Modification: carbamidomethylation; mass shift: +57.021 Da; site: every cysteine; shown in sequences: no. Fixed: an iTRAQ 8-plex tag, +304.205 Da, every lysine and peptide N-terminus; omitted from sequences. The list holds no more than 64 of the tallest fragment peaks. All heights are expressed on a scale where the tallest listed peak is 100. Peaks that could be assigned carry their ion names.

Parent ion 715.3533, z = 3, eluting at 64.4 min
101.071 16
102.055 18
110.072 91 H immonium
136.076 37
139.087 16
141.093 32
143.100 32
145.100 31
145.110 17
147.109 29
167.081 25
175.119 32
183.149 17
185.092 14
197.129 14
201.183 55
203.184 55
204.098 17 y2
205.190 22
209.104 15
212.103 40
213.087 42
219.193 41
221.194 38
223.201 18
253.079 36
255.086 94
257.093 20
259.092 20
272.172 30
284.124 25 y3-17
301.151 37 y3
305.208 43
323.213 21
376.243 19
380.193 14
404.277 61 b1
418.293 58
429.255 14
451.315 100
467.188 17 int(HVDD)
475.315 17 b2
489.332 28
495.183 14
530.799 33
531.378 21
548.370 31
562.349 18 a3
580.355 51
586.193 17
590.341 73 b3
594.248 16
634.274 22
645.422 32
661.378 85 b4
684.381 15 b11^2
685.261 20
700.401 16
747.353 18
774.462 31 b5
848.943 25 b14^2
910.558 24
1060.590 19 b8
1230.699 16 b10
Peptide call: VADALTNAVAHVDDM[Oxidation]PNA
ID confidence: 99%
Modified residues: oxidation on M15
Elemental formula: C83[13C]7H146N25[15N]O32S
Monoisotopic mass: 2143.0522 Da
Precursor mass error: -6.6 ppm
Bonds covered: 11 of 17
Precursor neutral mass: 2143.038 Da
Order not fixed by the main ion series: T6-A8, V9-A10, V12-D14, N17-A18

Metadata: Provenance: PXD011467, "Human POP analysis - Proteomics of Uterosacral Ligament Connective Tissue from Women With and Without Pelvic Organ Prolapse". This one is from Homo sapiens. Conditions of this sample: material: uterosacral ligament connective tissue. For digestion, trypsin was used. These spectra were measured on Q Exactive.